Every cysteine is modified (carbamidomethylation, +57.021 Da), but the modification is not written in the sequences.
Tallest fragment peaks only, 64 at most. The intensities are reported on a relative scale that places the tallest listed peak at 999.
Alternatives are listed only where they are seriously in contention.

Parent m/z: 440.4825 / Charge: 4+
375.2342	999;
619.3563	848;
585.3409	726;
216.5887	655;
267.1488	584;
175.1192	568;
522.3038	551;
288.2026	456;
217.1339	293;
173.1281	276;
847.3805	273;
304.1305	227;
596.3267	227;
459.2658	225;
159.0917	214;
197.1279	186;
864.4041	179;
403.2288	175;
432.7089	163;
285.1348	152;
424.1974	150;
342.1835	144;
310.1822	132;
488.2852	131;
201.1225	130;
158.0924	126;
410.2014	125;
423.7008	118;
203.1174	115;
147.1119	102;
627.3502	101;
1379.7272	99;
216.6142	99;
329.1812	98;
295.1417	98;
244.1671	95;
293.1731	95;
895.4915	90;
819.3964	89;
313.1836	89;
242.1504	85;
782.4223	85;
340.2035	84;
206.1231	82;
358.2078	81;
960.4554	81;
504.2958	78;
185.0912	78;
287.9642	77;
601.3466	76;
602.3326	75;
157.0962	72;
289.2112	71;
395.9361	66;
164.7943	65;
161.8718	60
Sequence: QLSNHFHIYPFSLR (very high)
Monoisotopic mass: 1757.9002 Da; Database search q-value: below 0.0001; Measured neutral mass: 1757.901 Da; Order not shown by the fragments: Q1-L2, N4-H7
Peak assignments:
  158.0924 y1-NH3
  173.1281 int LS-CO
  175.1192 y1
  201.1225 int LS
  242.1504 b2
  285.1348 int HF
  288.2026 y2
  310.1822 y5++
  329.1812 b3
  358.2078 y3-NH3
  375.2342 y3
  423.7008 b7-H2O++
  424.1974 b7-NH3++
  432.7089 b7++
  504.2958 y4-H2O
  522.3038 y4
  601.3466 y5-H2O
  602.3326 y5-NH3
  619.3563 y5
  782.4223 y6
  847.3805 b7-NH3
  864.4041 b7

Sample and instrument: The origin of the sample is Bos taurus. Frozen pituitary tissue was bead-homogenised and the protein extracted, then digested with the PreOmics iST kit. Label-free LC-MS/MS used an M-Class UPLC coupled to a Q Exactive HF-X in random order. Proteins were quantified with MaxQuant. Experimental condition: material: anterior pituitary; treatment: high plane of nutrition; time: 21 weeks of age. Protein digestion was performed with trypsin. Dissociation method: HCD.